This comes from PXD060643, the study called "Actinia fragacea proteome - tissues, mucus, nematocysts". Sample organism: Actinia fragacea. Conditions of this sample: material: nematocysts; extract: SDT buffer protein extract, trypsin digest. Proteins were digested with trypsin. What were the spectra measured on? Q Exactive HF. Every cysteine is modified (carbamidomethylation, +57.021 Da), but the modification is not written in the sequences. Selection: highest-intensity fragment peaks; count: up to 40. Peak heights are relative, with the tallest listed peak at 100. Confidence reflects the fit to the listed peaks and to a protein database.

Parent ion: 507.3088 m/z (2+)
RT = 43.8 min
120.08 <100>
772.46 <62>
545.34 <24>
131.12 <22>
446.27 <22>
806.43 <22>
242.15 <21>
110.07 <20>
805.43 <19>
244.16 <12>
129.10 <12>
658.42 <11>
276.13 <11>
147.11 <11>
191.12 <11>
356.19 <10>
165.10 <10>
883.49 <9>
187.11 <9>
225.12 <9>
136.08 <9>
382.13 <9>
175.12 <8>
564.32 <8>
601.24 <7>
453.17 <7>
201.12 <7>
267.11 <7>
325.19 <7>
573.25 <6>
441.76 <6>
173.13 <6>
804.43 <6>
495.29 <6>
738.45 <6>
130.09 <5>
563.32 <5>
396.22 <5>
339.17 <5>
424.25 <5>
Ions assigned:
175.12 → y1
446.27 → y4
545.34 → y5
658.42 → y6
772.46 → y7
242.15 → b2
356.19 → b3
883.49 → y8-17
441.76 → y8-18^2+
225.12 → b2-17
339.17 → b3-17
Leading candidate: LQNLVSLAR, very strong
Elemental formula: C44H80N14O13
Calculated monoisotopic mass: 1012.6029 Da
Precursor error: +0.1 ppm
Intensity explained: 34%
Bonds covered: 5 of 8
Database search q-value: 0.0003
Source protein: Signal recognition particle subunit SRP68 (LOC116307455, A0A6P8J9Q9)
Position in protein: 495-503